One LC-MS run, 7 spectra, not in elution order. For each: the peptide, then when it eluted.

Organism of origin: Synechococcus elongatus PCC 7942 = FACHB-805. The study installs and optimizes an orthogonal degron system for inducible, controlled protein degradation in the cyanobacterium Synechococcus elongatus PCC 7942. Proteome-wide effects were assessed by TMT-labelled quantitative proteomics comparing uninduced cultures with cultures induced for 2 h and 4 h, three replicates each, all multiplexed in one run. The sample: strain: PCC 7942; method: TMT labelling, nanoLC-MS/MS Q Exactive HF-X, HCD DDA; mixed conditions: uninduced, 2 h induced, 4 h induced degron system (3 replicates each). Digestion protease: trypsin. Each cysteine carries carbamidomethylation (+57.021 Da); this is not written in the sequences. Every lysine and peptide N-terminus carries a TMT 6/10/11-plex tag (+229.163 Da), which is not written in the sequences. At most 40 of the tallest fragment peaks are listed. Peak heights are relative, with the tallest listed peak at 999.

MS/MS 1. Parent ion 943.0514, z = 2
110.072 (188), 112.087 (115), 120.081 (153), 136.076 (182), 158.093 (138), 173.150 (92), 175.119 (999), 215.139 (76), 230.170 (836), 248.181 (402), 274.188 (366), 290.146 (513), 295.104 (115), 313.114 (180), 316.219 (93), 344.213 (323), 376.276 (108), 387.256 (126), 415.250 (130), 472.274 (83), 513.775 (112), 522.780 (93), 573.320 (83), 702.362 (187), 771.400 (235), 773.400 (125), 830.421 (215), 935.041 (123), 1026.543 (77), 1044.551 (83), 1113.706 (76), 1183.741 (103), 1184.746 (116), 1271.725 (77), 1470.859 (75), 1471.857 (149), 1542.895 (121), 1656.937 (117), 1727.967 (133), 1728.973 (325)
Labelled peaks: 175.119 -> y(1), 274.188 -> y(2), 1183.741 -> y(11), 1470.859 -> y(14), 344.213 -> b(1), 415.250 -> b(2), 472.274 -> b(3), 573.320 -> b(4), 702.362 -> b(5), 773.400 -> b(6), 830.421 -> b(7), 1044.551 -> b(9), 158.093 -> y(1)-NH3, 1026.543 -> b(9)-H2O, 316.219 -> a(1), 387.256 -> a(2), 215.139 -> int. IT, 112.087 -> immonium R-NH3, 230.170 -> intact tag, 1184.746 -> y(11) isotope
Interpretation: NAGTEAGITLLLVEVR (near certain)
RT: 85.7 min

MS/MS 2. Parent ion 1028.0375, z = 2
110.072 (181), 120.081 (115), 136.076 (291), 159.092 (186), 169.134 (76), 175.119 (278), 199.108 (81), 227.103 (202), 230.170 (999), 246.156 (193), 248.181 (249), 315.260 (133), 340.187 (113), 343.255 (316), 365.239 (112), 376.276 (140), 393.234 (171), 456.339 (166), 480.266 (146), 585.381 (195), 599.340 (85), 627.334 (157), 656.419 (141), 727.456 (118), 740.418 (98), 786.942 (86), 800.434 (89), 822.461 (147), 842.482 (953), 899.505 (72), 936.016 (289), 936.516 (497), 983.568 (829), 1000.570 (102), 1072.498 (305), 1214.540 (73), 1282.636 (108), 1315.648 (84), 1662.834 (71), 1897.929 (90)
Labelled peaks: 175.119 -> y(1), 246.156 -> y(2), 983.568 -> y(8), 1315.648 -> y(11), 1662.834 -> y(14), 393.234 -> b(1), 480.266 -> b(2), 627.334 -> b(3), 740.418 -> b(4), 1072.498 -> b(7), 1282.636 -> b(9), 365.239 -> a(1), 599.340 -> a(3), 120.081 -> immonium F, 136.076 -> immonium Y, 159.092 -> immonium W, 230.170 -> intact tag
Interpretation: YSFLGCDPLWVLEAR (near certain)
RT: 100.2 min

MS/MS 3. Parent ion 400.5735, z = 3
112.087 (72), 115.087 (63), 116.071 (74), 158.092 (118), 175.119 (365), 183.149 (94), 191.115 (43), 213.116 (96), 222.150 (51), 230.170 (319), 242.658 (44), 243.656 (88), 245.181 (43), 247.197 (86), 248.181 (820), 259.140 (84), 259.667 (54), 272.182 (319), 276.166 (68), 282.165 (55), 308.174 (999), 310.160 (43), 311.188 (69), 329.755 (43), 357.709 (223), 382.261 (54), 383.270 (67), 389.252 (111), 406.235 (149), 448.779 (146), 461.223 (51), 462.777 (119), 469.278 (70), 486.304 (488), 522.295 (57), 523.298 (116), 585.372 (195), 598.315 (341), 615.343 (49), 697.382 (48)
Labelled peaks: 175.119 -> y(1), 276.166 -> y(2), 389.252 -> y(3), 486.304 -> y(4), 243.656 -> y(4)^2+, 585.372 -> y(5), 222.150 -> b(2)^2+, 615.343 -> b(4), 308.174 -> b(4)^2+, 357.709 -> b(5)^2+, 406.235 -> b(6)^2+, 462.777 -> b(7)^2+, 158.092 -> y(1)-NH3, 259.140 -> y(2)-NH3, 469.278 -> y(4)-NH3, 598.315 -> b(4)-NH3, 697.382 -> b(5)-NH3, 112.087 -> immonium R-NH3, 230.170 -> intact tag
Interpretation: GRGDVPLTR (near certain)
RT: 17.8 min

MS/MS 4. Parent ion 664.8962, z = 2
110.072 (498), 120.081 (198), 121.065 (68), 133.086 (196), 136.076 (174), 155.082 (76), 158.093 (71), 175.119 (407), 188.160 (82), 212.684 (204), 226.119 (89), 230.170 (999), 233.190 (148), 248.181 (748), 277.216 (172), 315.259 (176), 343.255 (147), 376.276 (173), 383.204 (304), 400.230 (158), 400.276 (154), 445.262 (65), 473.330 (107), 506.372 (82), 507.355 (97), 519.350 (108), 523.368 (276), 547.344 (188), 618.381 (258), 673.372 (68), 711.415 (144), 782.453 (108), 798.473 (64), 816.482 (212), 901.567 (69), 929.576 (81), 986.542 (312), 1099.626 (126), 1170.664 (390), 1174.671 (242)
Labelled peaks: 175.119 -> y(1), 400.230 -> y(4), 711.415 -> y(7), 782.453 -> y(8), 986.542 -> y(10), 343.255 -> b(1), 400.276 -> b(2), 547.344 -> b(3), 618.381 -> b(4), 816.482 -> b(6), 158.093 -> y(1)-NH3, 383.204 -> y(4)-NH3, 798.473 -> b(6)-H2O, 315.259 -> a(1), 519.350 -> a(3), 226.119 -> int. PGA, 120.081 -> immonium F, 230.170 -> intact tag
Interpretation: LGFAPTIPGAR (near certain)
RT: 62.9 min

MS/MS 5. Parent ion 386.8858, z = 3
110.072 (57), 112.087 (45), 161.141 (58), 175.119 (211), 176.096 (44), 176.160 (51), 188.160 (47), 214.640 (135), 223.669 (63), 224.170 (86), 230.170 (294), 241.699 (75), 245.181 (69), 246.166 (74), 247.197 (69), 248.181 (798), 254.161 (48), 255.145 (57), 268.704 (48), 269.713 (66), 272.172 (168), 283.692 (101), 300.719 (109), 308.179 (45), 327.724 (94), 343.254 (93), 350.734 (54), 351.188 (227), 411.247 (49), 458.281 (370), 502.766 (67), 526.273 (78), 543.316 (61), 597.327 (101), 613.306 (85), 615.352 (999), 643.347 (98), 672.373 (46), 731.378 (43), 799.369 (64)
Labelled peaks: 175.119 -> y(1), 272.172 -> y(2), 214.640 -> y(3)^2+, 351.188 -> y(6)^2+, 343.254 -> b(1), 458.281 -> b(2), 731.378 -> b(5), 254.161 -> y(2)-H2O, 255.145 -> y(2)-NH3, 411.247 -> y(3)-NH3, 526.273 -> y(4)-NH3, 613.306 -> y(5)-NH3, 799.369 -> y(7)-NH3, 112.087 -> immonium R-NH3, 230.170 -> intact tag
Interpretation: LDASDRPR (near certain)
RT: 17.8 min

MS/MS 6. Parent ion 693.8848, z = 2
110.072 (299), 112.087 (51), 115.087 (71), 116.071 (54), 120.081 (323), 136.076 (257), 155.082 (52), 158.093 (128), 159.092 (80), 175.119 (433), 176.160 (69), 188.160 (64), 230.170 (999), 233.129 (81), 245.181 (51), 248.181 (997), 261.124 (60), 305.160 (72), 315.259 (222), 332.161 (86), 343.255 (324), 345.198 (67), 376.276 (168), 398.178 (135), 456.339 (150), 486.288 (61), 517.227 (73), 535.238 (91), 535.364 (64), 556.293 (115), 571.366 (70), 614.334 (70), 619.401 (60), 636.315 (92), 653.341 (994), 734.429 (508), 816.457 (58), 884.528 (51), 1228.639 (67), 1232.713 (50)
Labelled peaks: 175.119 -> y(1), 556.293 -> y(4), 653.341 -> y(5), 343.255 -> b(1), 456.339 -> b(2), 619.401 -> b(3), 734.429 -> b(4), 158.093 -> y(1)-NH3, 305.160 -> y(2)-NH3, 636.315 -> y(5)-NH3, 315.259 -> a(1), 233.129 -> int. PY-CO, 261.124 -> int. PY, 332.161 -> int. PYA, 112.087 -> immonium R-NH3, 120.081 -> immonium F, 136.076 -> immonium Y, 230.170 -> intact tag
Interpretation: IIYDPYAFR (near certain)
RT: 69.9 min

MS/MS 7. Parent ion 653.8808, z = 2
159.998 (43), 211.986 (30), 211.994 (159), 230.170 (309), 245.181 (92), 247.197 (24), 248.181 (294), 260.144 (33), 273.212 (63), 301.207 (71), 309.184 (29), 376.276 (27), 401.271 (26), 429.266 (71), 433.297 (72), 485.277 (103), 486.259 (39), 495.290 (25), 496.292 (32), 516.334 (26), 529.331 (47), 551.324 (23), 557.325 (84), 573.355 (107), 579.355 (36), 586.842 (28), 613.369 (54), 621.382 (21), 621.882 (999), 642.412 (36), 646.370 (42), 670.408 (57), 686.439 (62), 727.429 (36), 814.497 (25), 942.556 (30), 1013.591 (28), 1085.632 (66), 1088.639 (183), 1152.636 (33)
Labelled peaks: 376.276 -> y(1), 433.297 -> y(2), 301.207 -> b(1), 429.266 -> b(2), 557.325 -> b(3), 670.408 -> b(4), 727.429 -> b(5), 516.334 -> y(3)-CH4SO, 573.355 -> y(4)-CH4SO, 686.439 -> y(5)-CH4SO, 814.497 -> y(6)-CH4SO, 942.556 -> y(7)-CH4SO, 273.212 -> a(1), 401.271 -> a(2), 529.331 -> a(3), 642.412 -> a(4), 621.882 -> precursor-CH4SO^2+, 230.170 -> intact tag
Interpretation: AQQLGM(+15.99)GK (near certain)
RT: 25.3 min